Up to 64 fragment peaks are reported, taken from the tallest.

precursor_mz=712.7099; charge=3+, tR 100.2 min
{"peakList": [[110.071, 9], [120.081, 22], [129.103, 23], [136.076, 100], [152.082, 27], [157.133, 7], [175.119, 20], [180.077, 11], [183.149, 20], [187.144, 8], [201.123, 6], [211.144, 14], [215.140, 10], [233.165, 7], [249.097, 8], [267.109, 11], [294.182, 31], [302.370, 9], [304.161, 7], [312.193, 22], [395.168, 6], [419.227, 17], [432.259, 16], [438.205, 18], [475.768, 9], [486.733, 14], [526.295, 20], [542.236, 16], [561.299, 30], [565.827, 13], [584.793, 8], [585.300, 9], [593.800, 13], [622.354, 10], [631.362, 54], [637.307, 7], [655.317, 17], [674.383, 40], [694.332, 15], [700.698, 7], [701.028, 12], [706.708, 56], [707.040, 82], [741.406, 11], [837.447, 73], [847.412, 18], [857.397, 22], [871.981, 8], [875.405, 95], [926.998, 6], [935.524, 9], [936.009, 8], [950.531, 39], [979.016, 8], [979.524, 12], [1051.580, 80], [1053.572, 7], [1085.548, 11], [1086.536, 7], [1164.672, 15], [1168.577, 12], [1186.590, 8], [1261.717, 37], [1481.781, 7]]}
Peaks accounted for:
- 175.119: y1 +R
- 304.161: y2 +E
- 432.259: y3 +K
- 561.299: y4 +E
- 674.383: y5 +L
- 837.447: y6 +Y
- 419.227: y6(2+)
- 950.531: y7 +L
- 475.768: y7(2+)
- 1051.580: y8 +T
- 526.295: y8(2+)
- 1164.672: y9 +I
- 1261.717: y10 +P
- 631.362: y10(2+)
- 741.406: y12(2+) +GY
- 180.077: b1 +(+42.01)-H
- 267.109: b2 +S
- 395.168: b3 +Q
- 542.236: b4 +F
- 655.317: b5 +I
- 875.405: b7 +GY
- 438.205: b7(2+)
- 486.733: b8(2+) +P
- 1085.548: b9 +I
- 1186.590: b10 +T
- 593.800: b10(2+)
- 622.354: y10-H2O(2+)
- 926.998: y15-NH3(2+)
- 249.097: b2-H2O
- 637.307: b5-H2O
- 694.332: b6-H2O
- 857.397: b7-H2O
- 1168.577: b10-H2O
- 584.793: b10-H2O(2+)
- 152.082: a1
- 847.412: a7
- 706.708: p-H2O(3+)
- 707.040: p-NH3(3+)
- 183.149: internal PI-CO
- 187.144: internal IT-CO
- 211.144: internal PI
- 215.140: internal IT
- 294.182: internal PIT-H2O
- 312.193: internal PIT
- 110.071: imm. H
- 120.081: imm. F
- 136.076: imm. Y
- 585.300: b10-H2O(2+) iso1
Hits:
1) (+42.01)-HSQFIGYPITLYLEKER (50%)
2) (+42.01)-HSQFLGYPITLYLEKER (50%)
The I/L forms fit the peaks equally well.
Neutral mass: 2135.108 Da

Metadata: Species sampled: Homo sapiens. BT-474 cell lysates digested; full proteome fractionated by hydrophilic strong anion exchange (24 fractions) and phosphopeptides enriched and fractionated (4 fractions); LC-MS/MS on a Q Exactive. Recorded for this sample: material: cultured breast cancer cells. Protein digestion was performed with trypsin. Ions fragmented via HCD.